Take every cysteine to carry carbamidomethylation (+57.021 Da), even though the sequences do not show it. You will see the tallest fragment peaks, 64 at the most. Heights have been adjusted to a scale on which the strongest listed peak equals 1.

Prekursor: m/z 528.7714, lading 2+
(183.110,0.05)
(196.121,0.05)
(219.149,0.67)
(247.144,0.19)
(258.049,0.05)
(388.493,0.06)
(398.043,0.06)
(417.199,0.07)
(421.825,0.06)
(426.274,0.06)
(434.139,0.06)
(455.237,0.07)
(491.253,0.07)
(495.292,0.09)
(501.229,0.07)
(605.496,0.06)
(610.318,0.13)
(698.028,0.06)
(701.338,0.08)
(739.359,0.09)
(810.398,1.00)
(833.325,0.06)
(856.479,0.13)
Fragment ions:
* 495.292 = y(4)
* 610.318 = y(5)
* 739.359 = y(6)
* 810.398 = y(7)
* 455.237 = y(8)++
* 247.144 = b(2)
* 219.149 = a(2)
Likeliest peptide: FVAEN(deam)GKYK (confidence 98%)
Modified residues: deamidation on N5; Elemental formula: C49H73N11O15; Precursor mass error: -0.5 ppm; Bonds covered: 5 of 8; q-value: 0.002; Observed mass: 1055.528 Da; Stretches of unproven order: G6-K9

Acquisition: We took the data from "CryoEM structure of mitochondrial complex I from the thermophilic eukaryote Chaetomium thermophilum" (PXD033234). The sample was obtained from Thermochaetoides thermophila. Mitochondrial complex I was purified from the thermophilic fungus Chaetomium thermophilum for a cryo-EM structure study. A single proteomic run checks the protein composition of the purified complex. Sample conditions: material: purified mitochondrial complex I. The protease here was trypsin. Precursors were fragmented using HCD; instrument: Orbitrap Fusion Lumos.